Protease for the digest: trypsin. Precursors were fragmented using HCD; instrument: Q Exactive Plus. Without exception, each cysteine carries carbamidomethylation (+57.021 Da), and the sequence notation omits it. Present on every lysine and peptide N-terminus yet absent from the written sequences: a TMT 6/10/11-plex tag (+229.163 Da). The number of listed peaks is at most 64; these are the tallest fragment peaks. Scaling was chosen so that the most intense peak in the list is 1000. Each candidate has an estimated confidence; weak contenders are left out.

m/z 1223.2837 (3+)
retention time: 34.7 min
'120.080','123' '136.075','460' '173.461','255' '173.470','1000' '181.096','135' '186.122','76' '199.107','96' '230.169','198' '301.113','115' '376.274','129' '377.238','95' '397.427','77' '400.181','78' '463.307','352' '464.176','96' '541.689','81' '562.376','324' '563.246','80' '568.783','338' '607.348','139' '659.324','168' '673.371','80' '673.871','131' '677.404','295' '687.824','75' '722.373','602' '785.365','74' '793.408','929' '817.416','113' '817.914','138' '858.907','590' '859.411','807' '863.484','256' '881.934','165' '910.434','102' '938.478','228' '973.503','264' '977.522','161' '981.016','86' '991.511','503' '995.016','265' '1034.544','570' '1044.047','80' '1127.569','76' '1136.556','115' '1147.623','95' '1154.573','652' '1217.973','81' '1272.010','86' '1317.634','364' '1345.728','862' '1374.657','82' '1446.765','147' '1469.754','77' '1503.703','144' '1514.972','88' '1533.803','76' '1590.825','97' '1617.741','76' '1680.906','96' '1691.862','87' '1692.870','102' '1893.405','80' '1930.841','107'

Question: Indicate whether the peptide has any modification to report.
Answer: No, there is none to report.

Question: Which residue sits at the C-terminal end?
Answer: K = lysine.

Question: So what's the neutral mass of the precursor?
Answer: Neutral mass = 3 × (m/z − 1.00728) = 3666.829 Da.

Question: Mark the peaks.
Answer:
376.274 → y1+
463.307 → y2+
562.376 → y3+
677.404 → y4+
863.484 → y5+
977.522 → y6+
1034.544 → y7+
1147.623 → y8+
1345.728 → y10+
673.371 → y10++
1446.765 → y11+
1533.803 → y12+
1590.825 → y13+
1691.862 → y14+
377.238 → b1+
607.348 → b3+
722.373 → b4+
793.408 → b5+
991.511 → b7+
1154.573 → b8+
1317.634 → b9+
1374.657 → b10+
1503.703 → b11+
1617.741 → b12+
973.503 → b7-H2O+
1136.556 → b8-H2O+
181.096 → int(PT-H2O)
199.107 → int(PT)
301.113 → int(GEN)
400.181 → int(GENV)
464.176 → int(YGEN)
120.080 → imm F
136.075 → imm Y
230.169 → cleaved tag
673.871 → y10++ iso1
1692.870 → y14+ iso1

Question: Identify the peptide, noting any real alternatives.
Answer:
#1 FMVDAPTYYGENVFITGSTPTLGNWDVSK: firm, 99%

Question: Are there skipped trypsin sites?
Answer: None present.

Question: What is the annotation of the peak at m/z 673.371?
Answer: mz=673.371; ion=y10++; description=the last 10 residues (PTLGNWDVSK), charge 2+

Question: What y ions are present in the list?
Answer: y1, y2, y3, y4, y5, y6, y7, y8, y10, y11, y12, y13 and y14.

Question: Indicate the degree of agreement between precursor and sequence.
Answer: By calculation the m/z is 1223.2847, which means an error of -0.8 ppm.